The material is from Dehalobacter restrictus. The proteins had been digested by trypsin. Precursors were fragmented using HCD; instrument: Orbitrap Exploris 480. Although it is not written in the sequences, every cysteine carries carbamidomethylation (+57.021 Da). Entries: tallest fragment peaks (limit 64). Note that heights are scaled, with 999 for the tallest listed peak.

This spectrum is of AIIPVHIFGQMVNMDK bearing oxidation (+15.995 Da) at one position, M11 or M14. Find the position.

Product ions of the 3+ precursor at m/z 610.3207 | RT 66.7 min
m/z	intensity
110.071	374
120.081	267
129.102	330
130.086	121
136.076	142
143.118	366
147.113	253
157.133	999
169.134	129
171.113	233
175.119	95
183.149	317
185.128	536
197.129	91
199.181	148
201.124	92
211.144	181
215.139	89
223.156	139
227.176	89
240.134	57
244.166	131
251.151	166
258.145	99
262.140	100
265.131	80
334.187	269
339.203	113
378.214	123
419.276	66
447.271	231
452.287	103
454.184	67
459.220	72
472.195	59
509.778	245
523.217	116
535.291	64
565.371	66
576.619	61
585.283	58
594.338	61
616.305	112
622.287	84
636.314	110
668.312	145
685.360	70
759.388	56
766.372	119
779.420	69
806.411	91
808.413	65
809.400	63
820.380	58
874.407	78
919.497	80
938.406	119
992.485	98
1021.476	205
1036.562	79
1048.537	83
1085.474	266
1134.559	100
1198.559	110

Assigned site M14: AIIPVHIFGQMVNM[Oxidation]DK. When tested against y4 at 523.217 and y5 at 622.287, the placement at M14 holds and the placement at M11 does not.

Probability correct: 0.99
Marked peaks:
* 157.13 = a2
* 185.13 = b2
* 110.07 = imm(H)
* 129.10 = y1-H2O
* 334.19 = internal-PVH
* 120.08 = imm(F)
* 1085.47 = y9
* 147.11 = y1
* 447.27 = internal-IPVH
* 1021.48 = y9-CH4SO
* 668.31 = y11^2
* 130.09 = y1-NH3
* 766.37 = y13^2
* 938.41 = y8
* 523.22 = y4
* 636.31 = y11-CH4SO^2
* 1198.56 = y10
* 1134.56 = y10-CH4SO
* 262.14 = y2
* 622.29 = y5
* 874.41 = y8-CH4SO
* 459.22 = y4-CH4SO
* 594.34 = internal-PVHIF